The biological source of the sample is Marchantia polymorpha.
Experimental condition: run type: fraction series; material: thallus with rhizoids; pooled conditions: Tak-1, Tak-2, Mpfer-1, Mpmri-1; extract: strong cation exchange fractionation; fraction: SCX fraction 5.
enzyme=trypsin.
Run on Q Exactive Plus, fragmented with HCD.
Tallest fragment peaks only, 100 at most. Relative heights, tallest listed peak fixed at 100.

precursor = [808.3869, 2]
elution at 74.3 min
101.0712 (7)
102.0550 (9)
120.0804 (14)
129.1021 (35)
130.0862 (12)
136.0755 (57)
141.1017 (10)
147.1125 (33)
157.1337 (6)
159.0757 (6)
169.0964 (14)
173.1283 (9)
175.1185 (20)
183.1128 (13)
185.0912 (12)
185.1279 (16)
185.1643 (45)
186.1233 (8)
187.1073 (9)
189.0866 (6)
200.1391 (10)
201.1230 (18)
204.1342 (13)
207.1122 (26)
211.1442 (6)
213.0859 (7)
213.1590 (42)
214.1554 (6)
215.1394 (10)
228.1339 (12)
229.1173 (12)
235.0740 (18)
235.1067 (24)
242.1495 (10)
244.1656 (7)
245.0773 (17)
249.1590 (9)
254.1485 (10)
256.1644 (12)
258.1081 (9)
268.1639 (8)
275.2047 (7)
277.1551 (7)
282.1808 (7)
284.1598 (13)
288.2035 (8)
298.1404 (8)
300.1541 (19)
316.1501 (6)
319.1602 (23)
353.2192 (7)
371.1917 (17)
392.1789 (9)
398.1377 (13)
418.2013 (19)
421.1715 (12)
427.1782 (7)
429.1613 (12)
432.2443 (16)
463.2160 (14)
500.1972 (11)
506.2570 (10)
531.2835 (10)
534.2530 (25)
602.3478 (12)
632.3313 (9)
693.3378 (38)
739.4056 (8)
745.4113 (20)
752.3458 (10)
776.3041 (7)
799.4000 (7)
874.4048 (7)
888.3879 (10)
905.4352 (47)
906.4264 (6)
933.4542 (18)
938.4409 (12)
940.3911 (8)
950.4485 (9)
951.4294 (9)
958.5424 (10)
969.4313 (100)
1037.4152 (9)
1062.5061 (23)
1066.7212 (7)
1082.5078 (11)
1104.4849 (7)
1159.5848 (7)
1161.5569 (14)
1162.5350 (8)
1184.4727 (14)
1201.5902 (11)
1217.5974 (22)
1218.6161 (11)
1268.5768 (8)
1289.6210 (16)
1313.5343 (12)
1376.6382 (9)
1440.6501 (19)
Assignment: AYLDALPSAQM[Oxidation]YEK
Certainty: probable, 90%
Chemical formula: C72H110N16O24S
Precursor error: -0.4 ppm
Bonds covered: 6 of 13
Source protein: peptidylprolyl isomerase (AXG93_2210s1150, A0A176VY03)
Precursor neutral mass: 1614.759 Da
Peak identities:
101.0712,Imm-Q
102.0550,Imm-E
129.1021,y1-H2O+
130.0862,y1-NH3+
136.0755,Imm-Y
147.1125,y1+
207.1122,a2+
235.1067,b2+
282.1808,internal-ALP
300.1541,internal-LDA
392.1789,internal-YLD
463.2160,b4+
506.2570,a5+
534.2530,b5+
905.4352,y8-CH4SO+
969.4313,y8+
1082.5078,y9+
1268.5768,y11+